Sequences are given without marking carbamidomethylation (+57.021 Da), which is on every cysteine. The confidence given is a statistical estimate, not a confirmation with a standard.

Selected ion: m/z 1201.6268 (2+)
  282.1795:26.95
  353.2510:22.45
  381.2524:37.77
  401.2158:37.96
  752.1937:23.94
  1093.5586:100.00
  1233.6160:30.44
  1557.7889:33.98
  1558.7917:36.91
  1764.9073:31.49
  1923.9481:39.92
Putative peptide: APIVVTGDNIDLTPALSDYVNSK, about even, 60%
Observed mass: 2401.239 Da
Interpreted peaks:
1093.56,y10
282.18,b3
381.25,b4

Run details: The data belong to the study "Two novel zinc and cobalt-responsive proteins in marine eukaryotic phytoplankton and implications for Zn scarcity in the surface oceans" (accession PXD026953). Experimental condition: organism: Thalassiosira pseudonana; strain: CCMP1335; material: whole cells; treatment: zinc added (no cobalt); time: log phase; medium: EDTA-buffered trace metal seawater medium. The enzyme used for digestion was trypsin. MS used: Q Exactive.